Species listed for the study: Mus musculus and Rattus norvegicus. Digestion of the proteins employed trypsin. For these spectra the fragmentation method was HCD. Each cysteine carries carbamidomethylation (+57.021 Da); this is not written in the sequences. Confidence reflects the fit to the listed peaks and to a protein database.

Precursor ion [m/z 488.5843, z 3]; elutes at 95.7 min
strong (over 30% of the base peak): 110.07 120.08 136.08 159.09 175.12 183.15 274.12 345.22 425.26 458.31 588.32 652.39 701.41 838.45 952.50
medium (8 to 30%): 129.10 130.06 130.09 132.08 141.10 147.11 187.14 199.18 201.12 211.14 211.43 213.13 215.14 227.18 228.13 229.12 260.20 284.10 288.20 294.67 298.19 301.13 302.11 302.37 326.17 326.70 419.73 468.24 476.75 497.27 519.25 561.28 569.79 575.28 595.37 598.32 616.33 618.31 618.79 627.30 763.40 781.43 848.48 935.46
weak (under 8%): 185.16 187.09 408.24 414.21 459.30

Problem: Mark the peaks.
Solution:
- 175.12: y(1)
- 288.20: y(2)
- 345.22: y(3)
- 458.31: y(4)
- 595.37: y(5)
- 298.19: y(5)^2+
- 652.39: y(6)
- 326.70: y(6)^2+
- 781.43: y(7)
- 838.45: y(8)
- 419.73: y(8)^2+
- 952.50: y(9)
- 476.75: y(9)^2+
- 569.79: y(10)^2+
- 627.30: y(11)^2+
- 211.14: b(2)
- 326.17: b(3)
- 935.46: y(9)-NH3
- 561.28: y(10)-NH3^2+
- 618.79: y(11)-NH3^2+
- 183.15: a(2)
- 201.12: int. LD-CO
- 229.12: int. LD
- 274.12: int. DW-CO
- 301.13: int. WN
- 302.11: int. DW
- 110.07: immonium H
- 159.09: immonium W
- 459.30: y(4) 13C

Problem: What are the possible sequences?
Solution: PLDWNGEGHIGLR
Chance of being right: 99%
Other candidates: -

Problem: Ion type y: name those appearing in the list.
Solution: y1, y2, y3, y4, y5, y6, y7, y8, y9, y10 and y11.